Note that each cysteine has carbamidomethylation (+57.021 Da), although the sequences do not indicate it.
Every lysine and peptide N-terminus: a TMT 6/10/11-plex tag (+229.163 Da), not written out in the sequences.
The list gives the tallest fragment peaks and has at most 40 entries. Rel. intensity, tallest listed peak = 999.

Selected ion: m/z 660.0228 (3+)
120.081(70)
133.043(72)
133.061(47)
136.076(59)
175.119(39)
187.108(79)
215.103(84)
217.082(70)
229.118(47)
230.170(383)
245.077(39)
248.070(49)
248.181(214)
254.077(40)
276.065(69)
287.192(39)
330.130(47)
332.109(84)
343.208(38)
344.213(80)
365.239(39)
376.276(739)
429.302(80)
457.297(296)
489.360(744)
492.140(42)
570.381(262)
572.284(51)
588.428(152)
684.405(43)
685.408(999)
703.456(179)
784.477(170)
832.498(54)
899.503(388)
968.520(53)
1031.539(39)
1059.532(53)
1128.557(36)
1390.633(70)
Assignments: y1 +K = 376.276; y2 +I = 489.360; y3 +V = 588.428; y4 +D = 703.456; y5 +E = 832.498; b1 +G = 287.192; b2 +G = 344.213; b3 +L = 457.297; b4 +L = 570.381; b5 +D = 685.408; b6 +V = 784.477; b7 +D = 899.503; b8 +C = 1059.532; b11 +SED = 1390.633; b9-H2O = 1128.557; a3 = 429.302; a8 = 1031.539; internal DV-CO = 187.108; internal DV = 215.103; internal SE = 217.082; internal LD = 229.118; internal ED = 245.077; internal CS = 248.070; internal DC = 276.065; internal DVD = 330.130; internal SED = 332.109; internal DCSE = 492.140; Imm-C(cam) = 133.043; tag ion = 230.170
Plausible peptides: {"GGLLDVDCSEDVIK": "99%"}
Modified residues: only the fixed ones | Chemical formula: C79[13C]8H146N18[15N]2O29S | Error: -1.4 ppm | Matched intensity: 89% | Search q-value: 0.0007 | From protein: Clathrin heavy chain 1 (CLTC, Q00610) | Residues: 817-830 | Termini: one end was not made by the enzyme | Stretches of unproven order: none

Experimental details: Species of origin: Homo sapiens. Recorded for this sample: material: lung tissue; clinical group: never-smoker lung adenocarcinoma without EGFR or ALK alteration; extract: tryptic peptides, high-pH reversed-phase fraction, global proteome; fraction: 5. The digestion used trypsin. The measurements used Q Exactive as the mass spectrometer and HCD for fragmentation.